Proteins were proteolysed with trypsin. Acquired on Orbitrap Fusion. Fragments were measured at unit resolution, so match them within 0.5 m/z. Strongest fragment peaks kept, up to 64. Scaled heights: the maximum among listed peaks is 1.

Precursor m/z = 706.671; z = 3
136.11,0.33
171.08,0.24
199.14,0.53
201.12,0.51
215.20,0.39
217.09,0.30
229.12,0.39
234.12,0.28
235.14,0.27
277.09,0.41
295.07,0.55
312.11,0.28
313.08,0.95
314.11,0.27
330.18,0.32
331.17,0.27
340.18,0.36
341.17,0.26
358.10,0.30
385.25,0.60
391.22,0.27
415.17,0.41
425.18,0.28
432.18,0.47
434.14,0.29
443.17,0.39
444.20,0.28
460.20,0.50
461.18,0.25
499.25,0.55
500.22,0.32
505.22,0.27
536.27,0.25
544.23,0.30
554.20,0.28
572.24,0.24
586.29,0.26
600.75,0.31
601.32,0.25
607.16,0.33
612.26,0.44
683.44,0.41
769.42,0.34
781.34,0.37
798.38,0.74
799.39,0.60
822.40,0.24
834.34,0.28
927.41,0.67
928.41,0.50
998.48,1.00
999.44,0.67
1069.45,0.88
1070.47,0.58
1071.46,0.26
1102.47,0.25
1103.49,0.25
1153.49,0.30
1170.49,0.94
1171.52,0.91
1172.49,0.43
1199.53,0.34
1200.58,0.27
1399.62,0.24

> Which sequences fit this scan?
ESNFEIDITAAEDAINHTK - 99%

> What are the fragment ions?
y(9) at 998.48, b(3)-H2O at 313.08, y(11) at 1170.49, y(10) at 1069.45, y(7) at 798.38, y(8) at 927.41, y(9) iso1 at 999.44, y(3) at 385.25, y(10) iso1 at 1070.47, y(4) at 499.25, b(4)-H2O at 460.20, y(8) iso1 at 928.41, y(5) at 612.26, y(6) at 683.44, b(5) at 607.16, b(2) at 217.09, y(11)²⁺ at 586.29, b(10)-NH3 at 1103.49, b(10)-H2O at 1102.47

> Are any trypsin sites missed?
None present.

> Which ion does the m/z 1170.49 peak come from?
The ion y(11) accounts for m/z 1170.49: the last 11 residues (TAAEDAINHTK), charge 1+.

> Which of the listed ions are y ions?
y3, y4, y5, y6, y7, y8, y9, y10 and y11.

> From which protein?
Histidinol-phosphate aminotransferase (hisC, Q10VS0), residues 143 to 161.